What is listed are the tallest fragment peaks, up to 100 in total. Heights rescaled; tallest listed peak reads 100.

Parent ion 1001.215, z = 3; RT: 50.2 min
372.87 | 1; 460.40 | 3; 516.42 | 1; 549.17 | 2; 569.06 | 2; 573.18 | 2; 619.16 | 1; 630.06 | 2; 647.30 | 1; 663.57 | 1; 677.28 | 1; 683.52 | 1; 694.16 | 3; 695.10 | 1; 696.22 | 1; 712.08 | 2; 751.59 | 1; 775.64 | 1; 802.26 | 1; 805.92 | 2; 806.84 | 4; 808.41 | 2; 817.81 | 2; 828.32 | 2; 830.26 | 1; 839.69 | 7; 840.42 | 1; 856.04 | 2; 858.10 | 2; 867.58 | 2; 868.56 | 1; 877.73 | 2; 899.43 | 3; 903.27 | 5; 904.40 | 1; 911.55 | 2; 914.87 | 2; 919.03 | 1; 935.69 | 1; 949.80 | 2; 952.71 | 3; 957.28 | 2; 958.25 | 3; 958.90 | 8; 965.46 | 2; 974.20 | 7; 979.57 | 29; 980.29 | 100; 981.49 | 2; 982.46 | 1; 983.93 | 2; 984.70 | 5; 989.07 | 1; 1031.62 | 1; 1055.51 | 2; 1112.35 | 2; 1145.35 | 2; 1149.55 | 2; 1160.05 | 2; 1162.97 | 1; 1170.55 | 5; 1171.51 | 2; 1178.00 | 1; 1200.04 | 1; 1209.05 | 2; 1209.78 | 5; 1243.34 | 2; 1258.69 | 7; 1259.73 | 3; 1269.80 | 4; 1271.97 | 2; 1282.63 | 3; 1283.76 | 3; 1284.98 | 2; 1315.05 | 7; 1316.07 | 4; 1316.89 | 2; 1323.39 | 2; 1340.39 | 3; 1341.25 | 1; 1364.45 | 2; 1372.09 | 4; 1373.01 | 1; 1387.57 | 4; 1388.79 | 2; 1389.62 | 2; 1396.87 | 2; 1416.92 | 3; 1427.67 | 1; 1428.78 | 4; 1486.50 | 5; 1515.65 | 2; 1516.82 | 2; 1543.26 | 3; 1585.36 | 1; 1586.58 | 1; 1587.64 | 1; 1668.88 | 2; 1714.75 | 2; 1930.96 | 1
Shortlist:
1. M[+15.9949]GNDRVTIQNLEVVM[+15.9949]VDVEKNVILIK: firm, 99%
Calculated monoisotopic mass: 3000.5988 Da
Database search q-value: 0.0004
Taxon: Trichococcus patagoniensis
Precursor neutral mass: 3000.623 Da
Fragment ions: {"974.20": "b17^2", "1315.05": "b23^2", "1170.55": "y10", "903.27": "b8", "1486.50": "b13", "1269.80": "y11", "1387.57": "b12", "1171.51": "y10 13C", "1145.35": "b10", "1055.51": "y9", "904.40": "b8 13C"}

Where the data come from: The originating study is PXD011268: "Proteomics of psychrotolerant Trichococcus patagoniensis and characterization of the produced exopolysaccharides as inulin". The sample derives from Trichococcus patagoniensis. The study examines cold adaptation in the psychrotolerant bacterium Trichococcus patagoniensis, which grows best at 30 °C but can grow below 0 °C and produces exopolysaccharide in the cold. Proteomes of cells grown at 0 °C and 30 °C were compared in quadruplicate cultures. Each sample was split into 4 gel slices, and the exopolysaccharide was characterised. Conditions of this sample: strain: DSM 18806T; material: cells; treatment: growth at 30 °C; extract: French press lysate, in-gel tryptic digest; fraction: gel slice c. Proteolysis was carried out with trypsin. Run on LTQ Orbitrap, fragmented with CID. MS2 resolution: low (0.5 m/z tolerance).